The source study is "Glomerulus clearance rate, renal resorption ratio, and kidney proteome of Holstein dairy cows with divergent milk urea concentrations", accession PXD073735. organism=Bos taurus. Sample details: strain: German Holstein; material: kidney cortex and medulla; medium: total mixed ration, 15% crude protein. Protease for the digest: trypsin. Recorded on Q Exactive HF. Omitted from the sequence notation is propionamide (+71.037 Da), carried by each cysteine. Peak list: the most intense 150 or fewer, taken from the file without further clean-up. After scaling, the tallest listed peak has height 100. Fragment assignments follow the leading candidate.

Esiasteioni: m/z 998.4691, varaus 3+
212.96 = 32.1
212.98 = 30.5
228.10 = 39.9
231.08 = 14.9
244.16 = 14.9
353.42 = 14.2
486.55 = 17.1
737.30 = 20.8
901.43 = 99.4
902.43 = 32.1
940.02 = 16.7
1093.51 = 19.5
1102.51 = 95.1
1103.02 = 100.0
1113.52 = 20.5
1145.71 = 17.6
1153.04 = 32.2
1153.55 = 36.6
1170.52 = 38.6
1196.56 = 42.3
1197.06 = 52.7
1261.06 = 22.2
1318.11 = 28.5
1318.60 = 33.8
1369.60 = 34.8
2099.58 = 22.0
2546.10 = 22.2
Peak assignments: y(2)+ +PK at 244.16, y(8)+ at 901.43, y(10)+ +PD at 1113.52, y(11)+ +G at 1170.52, y(13)+ +AQ at 1369.60, y(21)++ at 1102.51, y(22)++ +T at 1153.04, y(23)++ +S at 1196.56, y(24)++ +E at 1261.06, y(25)++ +N at 1318.11, y(21)-H2O++ at 1093.51, b(3)-H2O+ at 228.10, y(8)+ isotope at 902.43, y(21)++ isotope at 1103.02, y(22)++ isotope at 1153.55, y(23)++ isotope at 1197.06
Peptide call: SASLNESTPTGITDHIAQGPDPNTEESPK
Probability: 0.90
Calculated mass: 2992.3898 Da | Mass error: -1.4 ppm | Share of listed intensity explained: 75% | Backbone bonds with an ion: 10 of 28 | Protein's organism: Bos taurus